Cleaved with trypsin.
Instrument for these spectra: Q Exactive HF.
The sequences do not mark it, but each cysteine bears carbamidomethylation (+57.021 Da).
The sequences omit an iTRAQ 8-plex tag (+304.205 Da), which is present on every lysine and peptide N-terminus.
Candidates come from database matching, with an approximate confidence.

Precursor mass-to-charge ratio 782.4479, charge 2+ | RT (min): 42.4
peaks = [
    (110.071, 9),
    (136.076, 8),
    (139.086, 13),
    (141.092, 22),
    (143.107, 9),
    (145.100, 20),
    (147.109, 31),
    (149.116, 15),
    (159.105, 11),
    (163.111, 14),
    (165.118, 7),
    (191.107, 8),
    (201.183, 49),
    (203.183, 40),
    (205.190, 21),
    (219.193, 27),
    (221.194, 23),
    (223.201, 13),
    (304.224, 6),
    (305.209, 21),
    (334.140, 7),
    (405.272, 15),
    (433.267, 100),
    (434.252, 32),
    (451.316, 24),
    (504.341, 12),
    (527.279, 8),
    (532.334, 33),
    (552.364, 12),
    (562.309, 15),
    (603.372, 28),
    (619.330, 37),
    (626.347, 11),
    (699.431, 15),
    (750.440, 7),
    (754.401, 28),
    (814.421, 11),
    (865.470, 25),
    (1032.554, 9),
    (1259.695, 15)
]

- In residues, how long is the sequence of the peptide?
  The peptide has 8 residues.

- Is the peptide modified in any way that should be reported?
  The answer is no.

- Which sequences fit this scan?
  QVAFDFTK (near certain)

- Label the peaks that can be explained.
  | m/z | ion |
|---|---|
| 451.316 | y1 |
| 552.364 | y2 |
| 699.431 | y3 |
| 1032.554 | y6 |
| 433.267 | b1 |
| 532.334 | b2 |
| 603.372 | b3 |
| 750.440 | b4 |
| 865.470 | b5 |
| 405.272 | a1 |
| 504.341 | a2 |
| 334.140 | AFD internal |
| 305.209 | tag ion |

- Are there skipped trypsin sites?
  No, none.

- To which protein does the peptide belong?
  Phosphatidylinositol-binding clathrin assembly protein (A0A8C2PKD3), residues 140 to 147; number of other genes with the same peptide: 10.

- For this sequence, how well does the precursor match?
  The theoretical value, m/z 782.4532, yields a relative error of -6.7 ppm.

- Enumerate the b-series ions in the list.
  b1, b2, b3, b4 and b5.